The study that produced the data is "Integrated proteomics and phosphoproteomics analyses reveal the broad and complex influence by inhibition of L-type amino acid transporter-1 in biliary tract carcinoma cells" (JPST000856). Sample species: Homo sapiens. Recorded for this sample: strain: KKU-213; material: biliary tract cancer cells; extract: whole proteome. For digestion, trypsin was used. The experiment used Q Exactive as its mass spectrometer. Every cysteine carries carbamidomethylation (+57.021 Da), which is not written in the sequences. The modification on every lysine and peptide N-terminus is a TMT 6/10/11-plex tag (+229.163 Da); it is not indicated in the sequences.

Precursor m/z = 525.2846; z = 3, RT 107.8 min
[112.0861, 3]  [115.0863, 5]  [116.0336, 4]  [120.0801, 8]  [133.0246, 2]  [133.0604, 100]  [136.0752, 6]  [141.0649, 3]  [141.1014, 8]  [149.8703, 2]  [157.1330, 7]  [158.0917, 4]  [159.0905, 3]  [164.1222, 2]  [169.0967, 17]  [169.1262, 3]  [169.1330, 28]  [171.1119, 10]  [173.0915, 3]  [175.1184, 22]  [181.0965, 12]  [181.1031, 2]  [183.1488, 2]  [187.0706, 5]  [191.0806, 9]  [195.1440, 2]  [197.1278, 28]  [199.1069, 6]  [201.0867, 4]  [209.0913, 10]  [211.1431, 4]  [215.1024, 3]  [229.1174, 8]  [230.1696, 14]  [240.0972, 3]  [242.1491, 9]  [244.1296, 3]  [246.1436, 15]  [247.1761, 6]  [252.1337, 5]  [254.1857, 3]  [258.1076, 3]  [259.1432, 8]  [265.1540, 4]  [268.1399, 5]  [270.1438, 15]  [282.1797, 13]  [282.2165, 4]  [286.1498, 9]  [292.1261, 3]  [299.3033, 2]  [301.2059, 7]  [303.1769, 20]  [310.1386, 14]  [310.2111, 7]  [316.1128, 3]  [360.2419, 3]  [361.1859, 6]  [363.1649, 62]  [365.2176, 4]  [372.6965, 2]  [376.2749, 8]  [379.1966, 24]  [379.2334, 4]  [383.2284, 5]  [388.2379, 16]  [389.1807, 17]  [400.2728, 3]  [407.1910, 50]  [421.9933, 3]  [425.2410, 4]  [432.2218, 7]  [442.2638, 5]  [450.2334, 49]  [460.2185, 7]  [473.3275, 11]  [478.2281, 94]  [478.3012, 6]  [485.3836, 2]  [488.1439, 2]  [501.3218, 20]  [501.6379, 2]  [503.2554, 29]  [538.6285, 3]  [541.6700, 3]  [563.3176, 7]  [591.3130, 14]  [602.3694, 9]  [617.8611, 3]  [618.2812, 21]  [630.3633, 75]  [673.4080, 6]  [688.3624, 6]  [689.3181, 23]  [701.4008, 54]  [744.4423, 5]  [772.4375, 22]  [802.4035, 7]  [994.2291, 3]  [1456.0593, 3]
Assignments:
175.1184 y1 +R
303.1769 y2 +Q
432.2218 y3 +E
503.2554 y4 +A
252.1337 y4^2
618.2812 y5 +D
689.3181 y6 +A
802.4035 y7 +I
301.2059 b1 +A
388.2379 b2 +S
501.3218 b3 +L
630.3633 b4 +E
701.4008 b5 +A
772.4375 b6 +A
158.0917 y1-17
286.1498 y2-17
360.2419 a2
473.3275 a3
602.3694 a4
673.4080 a5
744.4423 a6
258.1076 int ADA
316.1128 int DAE
112.0861 imm. R-17
230.1696 intact tag
Top candidate: ASLEAAIADAEQR - high
PTMs: only the fixed ones | Formula: C63[13C]4H113N18[15N]O24 | Monoisotopic mass: 1572.8310 Da | Precursor error: +0.6 ppm | Intensity explained: 33% | Cleavages seen: 12 of 12 | Species: Homo sapiens